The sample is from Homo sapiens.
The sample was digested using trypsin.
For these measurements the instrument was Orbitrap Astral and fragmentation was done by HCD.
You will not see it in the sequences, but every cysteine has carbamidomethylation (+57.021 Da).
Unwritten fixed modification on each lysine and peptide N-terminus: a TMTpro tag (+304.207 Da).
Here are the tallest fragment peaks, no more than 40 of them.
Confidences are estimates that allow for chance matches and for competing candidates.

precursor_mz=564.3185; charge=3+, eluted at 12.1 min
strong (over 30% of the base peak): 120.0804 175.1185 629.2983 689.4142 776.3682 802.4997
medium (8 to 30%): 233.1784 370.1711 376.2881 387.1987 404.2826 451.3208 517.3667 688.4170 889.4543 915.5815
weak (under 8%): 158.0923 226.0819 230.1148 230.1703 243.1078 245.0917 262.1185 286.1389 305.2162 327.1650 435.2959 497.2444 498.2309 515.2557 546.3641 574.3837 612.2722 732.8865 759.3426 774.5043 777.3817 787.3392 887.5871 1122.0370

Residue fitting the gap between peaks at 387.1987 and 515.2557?
The gap is 128.0570, which matches glutamine (Q), residue mass 128.0586.

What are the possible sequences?
VLGDLIFNQPDR (prob. 99%)

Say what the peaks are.
b4 at 689.4142, y6 at 776.3682, b5 at 802.4997, y5 at 629.2983, F immonium at 120.0804, y1 at 175.1185, b1 at 404.2826, y3 at 387.1987, b6 at 915.5815, y7 at 889.4543, b2 at 517.3667, y3-NH3 at 370.1711, a1 at 376.2881, y6-NH3 at 759.3426, tag ion at 305.2162, y5-NH3 at 612.2722, int LGD at 286.1389, a5 at 774.5043, y4 at 515.2557, int FN at 262.1185, int NQ at 243.1078, b3 at 574.3837, y4-NH3 at 498.2309, a6 at 887.5871, y1-NH3 at 158.0923, y4-H2O at 497.2444

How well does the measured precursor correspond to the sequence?
The theoretical m/z is 564.3198, which gives an error of -2.2 ppm.

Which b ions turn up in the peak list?
b1, b2, b3, b4, b5 and b6.

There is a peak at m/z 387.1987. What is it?
What appears at m/z 387.1987 is y3, namely the last 3 residues (PDR), charge 1+.